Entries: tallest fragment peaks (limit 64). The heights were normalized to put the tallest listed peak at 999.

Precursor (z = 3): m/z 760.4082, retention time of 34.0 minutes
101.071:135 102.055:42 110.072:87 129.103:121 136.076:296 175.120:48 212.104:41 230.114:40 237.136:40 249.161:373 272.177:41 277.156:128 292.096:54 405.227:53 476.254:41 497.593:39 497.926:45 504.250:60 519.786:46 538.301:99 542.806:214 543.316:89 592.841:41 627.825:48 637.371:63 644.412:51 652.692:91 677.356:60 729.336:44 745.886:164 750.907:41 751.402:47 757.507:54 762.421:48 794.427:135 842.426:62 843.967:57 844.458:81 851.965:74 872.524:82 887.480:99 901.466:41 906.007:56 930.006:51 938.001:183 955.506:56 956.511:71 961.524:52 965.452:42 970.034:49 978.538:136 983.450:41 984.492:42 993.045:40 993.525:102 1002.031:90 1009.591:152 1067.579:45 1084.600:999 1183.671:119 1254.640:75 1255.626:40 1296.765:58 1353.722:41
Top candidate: YLQTSVSGM(+15.99)IVPDDIVERLK
Est. probability: 0.99
Modifications: oxidation on M9 | Calculated monoisotopic mass: 2278.1879 Da | Mass error: +6.5 ppm | Share of listed intensity explained: 61% | Bonds covered: 11 of 19 | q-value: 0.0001 | Order taken from the database: Y1-L2, G8-M9, P12-D13, D14-I15, V16-K20
Peak annotations: 101.071 = imm Q; 102.055 = imm E; 129.103 = y1-H2O; 136.076 = imm Y; 212.104 = internal-QT-H2O; 230.114 = internal-QT; 249.161 = a2; 277.156 = b2; 292.096 = internal-SGM(+15.99); 542.806 = y9++; 644.412 = y5; 750.907 = y13++; 794.427 = y14++; 843.967 = y15++; 872.524 = y7; 887.480 = y16++; 906.007 = y17-CH4SO++; 938.001 = y17++; 965.452 = b9-H2O; 970.034 = y18-CH4SO++; 983.450 = b9; 993.525 = y18-NH3++; 1002.031 = y18++; 1067.579 = y9-NH3; 1084.600 = y9; 1183.671 = y10; 1296.765 = y11

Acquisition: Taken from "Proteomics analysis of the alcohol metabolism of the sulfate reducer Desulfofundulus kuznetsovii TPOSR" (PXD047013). Sample origin: Desulfofundulus sp. TPOSR. The sample: strain: TPOSR (DSM 110707); genome: GCF_011393055.1; material: cells; treatment: lactate (20 mM) as electron donor; time: mid-exponential phase. Proteolysis was carried out with trypsin. Fragmentation was carried out by HCD, with Orbitrap Exploris 480 as the instrument.